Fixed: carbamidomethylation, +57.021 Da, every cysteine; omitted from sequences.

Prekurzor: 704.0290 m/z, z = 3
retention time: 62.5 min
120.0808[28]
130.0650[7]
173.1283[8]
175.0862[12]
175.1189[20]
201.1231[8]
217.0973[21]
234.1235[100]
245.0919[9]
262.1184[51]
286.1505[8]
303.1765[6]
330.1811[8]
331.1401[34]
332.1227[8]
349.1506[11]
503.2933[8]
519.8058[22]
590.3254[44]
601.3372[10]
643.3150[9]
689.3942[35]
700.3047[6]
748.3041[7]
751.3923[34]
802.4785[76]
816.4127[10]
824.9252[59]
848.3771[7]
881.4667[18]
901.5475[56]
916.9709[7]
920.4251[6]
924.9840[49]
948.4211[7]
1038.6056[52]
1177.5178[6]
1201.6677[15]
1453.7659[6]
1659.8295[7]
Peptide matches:
* NFSLFGNEYHVLVSSLQR 0.99
Chemical formula: C96H144N26O28
Theoretical neutral mass: 2109.0643 Da
Precursor mass error: +0.4 ppm
Bond coverage: 13 of 17
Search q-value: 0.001
Precursor neutral mass: 2109.065 Da
Stretches of unproven order: N1-F2, G6-E8, S15-L16
Peak annotations: 120.0808 -> F immonium, 173.1283 -> int(SL-28), 175.1189 -> y1, 201.1231 -> int(SL), 234.1235 -> a2, 245.0919 -> b2-17, 262.1184 -> b2, 286.1505 -> y2-17, 303.1765 -> y2, 331.1401 -> b3-18, 332.1227 -> b3-17, 349.1506 -> b3, 503.2933 -> y4, 519.8058 -> y9(2+), 590.3254 -> y5, 601.3372 -> y10(2+), 689.3942 -> y6, 751.3923 -> y13(2+), 802.4785 -> y7, 816.4127 -> y14-17(2+), 824.9252 -> y14(2+), 881.4667 -> y15(2+), 901.5475 -> y8, 924.9840 -> y16(2+), 1038.6056 -> y9, 1201.6677 -> y10

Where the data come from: Proteolysis: trypsin. The experiment used Q Exactive as its mass spectrometer.